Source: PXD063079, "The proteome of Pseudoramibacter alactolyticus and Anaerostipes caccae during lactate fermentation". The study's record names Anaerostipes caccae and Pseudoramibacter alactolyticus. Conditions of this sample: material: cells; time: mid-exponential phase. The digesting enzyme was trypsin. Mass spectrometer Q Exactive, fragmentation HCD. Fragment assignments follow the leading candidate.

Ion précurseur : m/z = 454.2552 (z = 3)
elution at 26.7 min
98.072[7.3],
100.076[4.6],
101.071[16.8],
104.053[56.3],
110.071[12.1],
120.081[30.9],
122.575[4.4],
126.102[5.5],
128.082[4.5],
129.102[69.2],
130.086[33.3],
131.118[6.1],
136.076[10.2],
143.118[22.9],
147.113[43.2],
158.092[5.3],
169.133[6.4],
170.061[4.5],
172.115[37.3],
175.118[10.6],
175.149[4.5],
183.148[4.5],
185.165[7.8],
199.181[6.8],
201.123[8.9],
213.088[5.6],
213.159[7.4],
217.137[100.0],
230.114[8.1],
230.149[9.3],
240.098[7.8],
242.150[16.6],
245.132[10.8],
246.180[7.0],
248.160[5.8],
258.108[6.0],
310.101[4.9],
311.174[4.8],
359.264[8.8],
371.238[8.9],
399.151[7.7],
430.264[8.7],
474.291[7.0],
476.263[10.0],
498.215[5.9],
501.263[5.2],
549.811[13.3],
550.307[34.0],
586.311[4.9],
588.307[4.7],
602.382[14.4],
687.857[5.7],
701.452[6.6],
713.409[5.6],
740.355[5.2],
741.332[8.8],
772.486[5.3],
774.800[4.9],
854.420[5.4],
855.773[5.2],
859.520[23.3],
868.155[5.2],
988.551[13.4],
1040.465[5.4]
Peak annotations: [(101.071, "immonium Q"), (104.053, "immonium M"), (129.102, "y1-H2O"), (130.086, "y1-NH3"), (147.113, "y1"), (185.165, "internal IV-CO"), (213.159, "internal IV"), (217.137, "a2"), (230.114, "internal QE-CO"), (240.098, "internal QE-H2O"), (242.150, "internal IQ"), (245.132, "b2"), (246.180, "y2"), (258.108, "internal QE"), (359.264, "y3"), (430.264, "y8^2+"), (474.291, "y4"), (549.811, "y10-H2O^2+"), (550.307, "y10-NH3^2+"), (602.382, "y5"), (701.452, "y6"), (772.486, "y7"), (859.520, "y8"), (988.551, "y9")]
Proposed peptide: MIQESAVKDIVK (very strong, 99%)
Chemical formula: C59H105N15O19S
Monoisotopic mass: 1359.7432 Da
Share of listed intensity explained: 62%
Bonds covered: 10 of 11
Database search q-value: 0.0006
Taxon: Pseudoramibacter alactolyticus
Precursor neutral mass: 1359.744 Da
Order not shown by the fragments: M1-I2